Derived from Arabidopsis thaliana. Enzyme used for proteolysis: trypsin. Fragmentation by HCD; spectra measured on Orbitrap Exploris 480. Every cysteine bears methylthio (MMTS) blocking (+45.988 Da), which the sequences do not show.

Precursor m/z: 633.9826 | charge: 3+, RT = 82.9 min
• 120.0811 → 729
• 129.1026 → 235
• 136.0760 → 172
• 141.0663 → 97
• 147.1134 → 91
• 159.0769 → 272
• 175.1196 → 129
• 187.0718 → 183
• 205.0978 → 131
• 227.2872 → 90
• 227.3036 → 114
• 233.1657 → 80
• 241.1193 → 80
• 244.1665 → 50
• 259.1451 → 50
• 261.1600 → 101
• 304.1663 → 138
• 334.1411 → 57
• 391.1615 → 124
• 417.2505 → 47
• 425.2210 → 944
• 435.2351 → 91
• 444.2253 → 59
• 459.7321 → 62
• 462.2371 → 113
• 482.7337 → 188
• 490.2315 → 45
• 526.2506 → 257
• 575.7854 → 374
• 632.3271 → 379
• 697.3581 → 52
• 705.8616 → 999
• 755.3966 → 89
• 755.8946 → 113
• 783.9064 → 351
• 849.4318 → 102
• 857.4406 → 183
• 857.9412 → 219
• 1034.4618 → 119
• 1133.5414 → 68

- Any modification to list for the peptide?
  Yes, report deamidation on N10.

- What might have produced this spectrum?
  #1 GEFGVFLVSN[+0.9840]GSNRPYR | 99%

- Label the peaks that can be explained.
  F immonium 120.08
Y immonium 136.08
a2+ 159.08
y1+ 175.12
b2+ 187.07
internal FG 205.10
internal FL-CO 233.17
internal FL 261.16
internal FGV 304.17
b3+ 334.14
b4+ 391.16
internal GVFL 417.25
y7++ 425.22
y3+ 435.24
a5+ 462.24
y8++ 482.73
b5+ 490.23
y9++ 526.25
y10++ 575.79
y11++ 632.33
y12++ 705.86
y13++ 755.40
y13++ isotope 755.89
y14++ 783.91
y7+ 849.43
y15++ 857.44
y15++ isotope 857.94
y9-NH3+ 1034.46
y10-NH3+ 1133.54

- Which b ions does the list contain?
  b2, b3, b4 and b5.

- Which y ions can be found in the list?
  y1, y3, y7, y8, y9, y10, y11, y12, y13, y14 and y15.